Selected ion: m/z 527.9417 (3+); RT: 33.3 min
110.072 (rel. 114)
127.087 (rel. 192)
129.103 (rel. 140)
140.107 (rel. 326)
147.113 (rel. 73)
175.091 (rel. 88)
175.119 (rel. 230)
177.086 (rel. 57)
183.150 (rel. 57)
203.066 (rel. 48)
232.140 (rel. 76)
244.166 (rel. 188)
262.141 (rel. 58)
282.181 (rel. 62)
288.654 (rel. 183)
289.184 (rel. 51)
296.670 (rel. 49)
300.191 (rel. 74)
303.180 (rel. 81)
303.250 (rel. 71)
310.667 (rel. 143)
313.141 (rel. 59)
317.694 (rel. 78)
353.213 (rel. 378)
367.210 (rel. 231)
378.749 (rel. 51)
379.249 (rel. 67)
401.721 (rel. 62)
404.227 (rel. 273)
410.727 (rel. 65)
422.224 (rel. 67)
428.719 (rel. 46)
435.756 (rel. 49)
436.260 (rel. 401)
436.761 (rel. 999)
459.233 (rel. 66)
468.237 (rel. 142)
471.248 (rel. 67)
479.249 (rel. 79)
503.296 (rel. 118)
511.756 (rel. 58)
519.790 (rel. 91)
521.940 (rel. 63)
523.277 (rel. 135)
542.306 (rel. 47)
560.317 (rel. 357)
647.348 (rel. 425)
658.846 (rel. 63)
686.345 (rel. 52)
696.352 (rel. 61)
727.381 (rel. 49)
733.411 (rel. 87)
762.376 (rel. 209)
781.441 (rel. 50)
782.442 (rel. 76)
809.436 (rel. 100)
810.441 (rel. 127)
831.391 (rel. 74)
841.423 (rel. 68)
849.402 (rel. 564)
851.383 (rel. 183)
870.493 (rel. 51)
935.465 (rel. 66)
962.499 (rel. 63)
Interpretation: AGHRTPLSDSGVTQR, 99%
Mods: none
Monoisotopic mass: 1580.8019 Da
Precursor error: +0.9 ppm
Explained intensity: 45%
Cleavages seen: 13 of 14
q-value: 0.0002
Taxon: Homo sapiens
Neutral mass: 1580.803 Da
Stretches of unproven order: A1-G2
Matched peaks:
110.07 → immonium H
175.12 → y1
203.07 → SD internal
262.14 → b5++
303.18 → y2
310.67 → b6++
367.21 → b7++
401.72 → b8-H2O++
404.23 → y3
410.73 → b8++
422.22 → b4
459.23 → b9-H2O++
468.24 → b9++
503.30 → y4
511.76 → b10++
521.94 → precursor-H2O+++
523.28 → b5
542.31 → y5-H2O
560.32 → y5
647.35 → y6
658.85 → y12++
727.38 → y13++
733.41 → b7
762.38 → y7
831.39 → y8-H2O
849.40 → y8
935.47 → b9
962.50 → y9

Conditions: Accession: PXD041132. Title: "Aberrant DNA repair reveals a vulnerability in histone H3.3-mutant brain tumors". Biological source: Homo sapiens. Experimental condition: strain: U2OS; material: cells (histone gel bands from total extract). Proteins were digested with trypsin. The instrument was Q Exactive HF, and the fragmentation method was HCD.